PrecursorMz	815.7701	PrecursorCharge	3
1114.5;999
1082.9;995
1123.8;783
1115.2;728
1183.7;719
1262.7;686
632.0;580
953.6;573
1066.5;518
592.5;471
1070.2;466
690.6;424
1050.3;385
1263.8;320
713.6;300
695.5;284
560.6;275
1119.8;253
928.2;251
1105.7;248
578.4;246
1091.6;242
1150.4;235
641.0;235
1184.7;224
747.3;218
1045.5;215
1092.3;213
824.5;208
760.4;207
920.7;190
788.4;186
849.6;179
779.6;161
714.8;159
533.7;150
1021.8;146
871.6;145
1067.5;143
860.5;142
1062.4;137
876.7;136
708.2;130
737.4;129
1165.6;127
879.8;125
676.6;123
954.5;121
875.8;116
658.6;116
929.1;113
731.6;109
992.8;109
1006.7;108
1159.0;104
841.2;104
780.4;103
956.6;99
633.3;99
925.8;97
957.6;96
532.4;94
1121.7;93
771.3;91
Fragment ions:
532.4	y5
592.5	b10^2
632.0	y11^2
641.0	b11^2
690.6	b12^2
695.5	y6
747.3	b13^2
824.5	y7
860.5	b7
871.6	y15^2
928.2	y16^2
953.6	y8
954.5	y8 iso1
992.8	y17^2
1021.8	b17^2
1050.3	y18^2
1066.5	y9
1067.5	y9 iso1
1114.5	b19^2
1123.8	y19^2
1150.4	b20^2
1165.6	y10
1183.7	b10
1184.7	b10 iso1
1262.7	y11
1263.8	y11 iso1
Rank 1: AKM[+15.9949]DELRPLIPVLEEYKADAK
How sure: 99%
Formula: C109H181N27O34S
Calculated monoisotopic mass: 2444.2985 Da
Mass error: -4.1 ppm
Bonds covered: 16 of 20
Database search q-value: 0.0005
Precursor neutral mass: 2444.288 Da
Residues whose order the peaks leave open: A1-K2, P8-I10, A18-D19

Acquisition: Species listed for the study: Mus musculus and Rattus norvegicus. Sample conditions: method: Orbitrap Elite, nanoLC-MS/MS, CID top-10, positive; genotype: wild type; treatment: affinity purification with anti-His-tag antibody. The proteins were cleaved with trypsin. Spectra were acquired by CID fragmentation. Fragment m/z values are accurate only to about 0.5.